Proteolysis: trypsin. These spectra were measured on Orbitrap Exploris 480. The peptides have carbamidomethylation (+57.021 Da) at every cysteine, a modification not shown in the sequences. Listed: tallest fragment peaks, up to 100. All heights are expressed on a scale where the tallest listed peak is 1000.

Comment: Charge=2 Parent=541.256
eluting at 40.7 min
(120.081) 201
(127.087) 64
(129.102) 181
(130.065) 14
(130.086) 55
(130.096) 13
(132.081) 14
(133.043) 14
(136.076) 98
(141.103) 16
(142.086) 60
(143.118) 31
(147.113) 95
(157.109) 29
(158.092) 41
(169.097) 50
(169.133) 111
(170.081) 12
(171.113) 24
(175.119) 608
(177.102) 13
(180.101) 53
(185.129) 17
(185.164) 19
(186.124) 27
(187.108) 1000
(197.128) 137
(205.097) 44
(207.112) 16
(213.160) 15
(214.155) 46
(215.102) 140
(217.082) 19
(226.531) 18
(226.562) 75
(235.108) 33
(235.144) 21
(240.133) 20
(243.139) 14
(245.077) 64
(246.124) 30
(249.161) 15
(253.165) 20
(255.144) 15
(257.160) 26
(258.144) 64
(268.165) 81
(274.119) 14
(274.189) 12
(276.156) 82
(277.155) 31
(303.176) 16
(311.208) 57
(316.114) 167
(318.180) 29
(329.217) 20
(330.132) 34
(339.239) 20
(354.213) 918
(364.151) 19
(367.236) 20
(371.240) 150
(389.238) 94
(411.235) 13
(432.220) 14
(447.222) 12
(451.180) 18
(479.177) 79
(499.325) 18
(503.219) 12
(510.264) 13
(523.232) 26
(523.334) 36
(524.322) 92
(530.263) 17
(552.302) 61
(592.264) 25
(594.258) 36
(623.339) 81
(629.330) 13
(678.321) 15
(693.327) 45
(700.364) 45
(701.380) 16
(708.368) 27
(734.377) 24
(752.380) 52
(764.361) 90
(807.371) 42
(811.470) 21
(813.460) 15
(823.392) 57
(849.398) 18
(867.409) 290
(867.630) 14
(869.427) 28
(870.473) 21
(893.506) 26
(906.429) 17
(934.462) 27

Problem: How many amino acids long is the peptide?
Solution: It contains 9 residues.

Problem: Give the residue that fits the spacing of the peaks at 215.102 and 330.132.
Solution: Taking the difference yields 115.030, in agreement with aspartate (D), residue mass 115.027.

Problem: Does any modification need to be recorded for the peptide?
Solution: No, nothing to report.

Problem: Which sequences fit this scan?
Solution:
  DVDEAYLEK 99%

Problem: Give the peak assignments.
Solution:
129.102	y1-H2O
130.086	y1-NH3
136.076	Imm-Y
147.113	y1
187.108	a2
215.102	b2
258.144	y2-H2O
276.156	y2
316.114	internal DEA
330.132	b3
364.151	internal EAY
389.238	y3
479.177	internal DEAY
552.302	y4
623.339	y5
734.377	y6-H2O
752.380	y6
849.398	y7-H2O
867.409	y7
Further peaks fit a co-eluting peptide: FGIAVM[Oxidation]EGNK, charge 2, m/z 541.27; its peaks: b2 205.097, b3 318.180, y4 447.222, y5 594.258, y6 693.327, b7 764.361, y9 934.462